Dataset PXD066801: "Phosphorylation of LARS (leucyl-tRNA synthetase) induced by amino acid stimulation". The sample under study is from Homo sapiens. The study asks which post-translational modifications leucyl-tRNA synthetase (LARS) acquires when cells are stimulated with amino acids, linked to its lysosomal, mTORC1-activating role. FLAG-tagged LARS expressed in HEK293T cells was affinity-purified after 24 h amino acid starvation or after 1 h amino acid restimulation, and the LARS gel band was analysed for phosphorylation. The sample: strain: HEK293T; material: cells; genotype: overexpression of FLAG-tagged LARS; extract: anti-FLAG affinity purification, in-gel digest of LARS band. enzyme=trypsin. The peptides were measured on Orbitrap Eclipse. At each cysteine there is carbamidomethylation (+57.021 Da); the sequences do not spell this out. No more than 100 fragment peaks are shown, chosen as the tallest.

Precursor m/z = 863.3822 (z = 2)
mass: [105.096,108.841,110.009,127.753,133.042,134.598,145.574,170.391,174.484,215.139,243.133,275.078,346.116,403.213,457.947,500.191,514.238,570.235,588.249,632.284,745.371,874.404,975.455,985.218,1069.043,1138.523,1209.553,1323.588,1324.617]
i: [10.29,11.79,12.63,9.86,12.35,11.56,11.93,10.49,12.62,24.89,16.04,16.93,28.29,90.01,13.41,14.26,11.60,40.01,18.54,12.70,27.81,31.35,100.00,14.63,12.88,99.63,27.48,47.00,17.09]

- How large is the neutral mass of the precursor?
  Multiplying (m/z − 1.00728) by 2 gives a neutral mass of 1724.750 Da.

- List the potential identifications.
  EICNAYTELNDPMR (99%)

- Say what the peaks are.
  * 403.213 = y3
* 632.284 = y5
* 745.371 = y6
* 874.404 = y7
* 975.455 = y8
* 1138.523 = y9
* 1209.553 = y10
* 1323.588 = y11
* 243.133 = b2
* 588.249 = b5
* 570.235 = b5-H2O
* 215.139 = a2
* 346.116 = internal CNA
* 133.042 = imm C(cam)

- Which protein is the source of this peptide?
  Lysine--tRNA ligase (KARS1, Q15046), residues 494 to 507.

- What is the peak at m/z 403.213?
  The peak at m/z 403.213 is assigned to y3, which represents the last 3 residues (PMR), charge 1+.

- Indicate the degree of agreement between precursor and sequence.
  The calculated m/z is 863.3822, so the error is 0.0 ppm.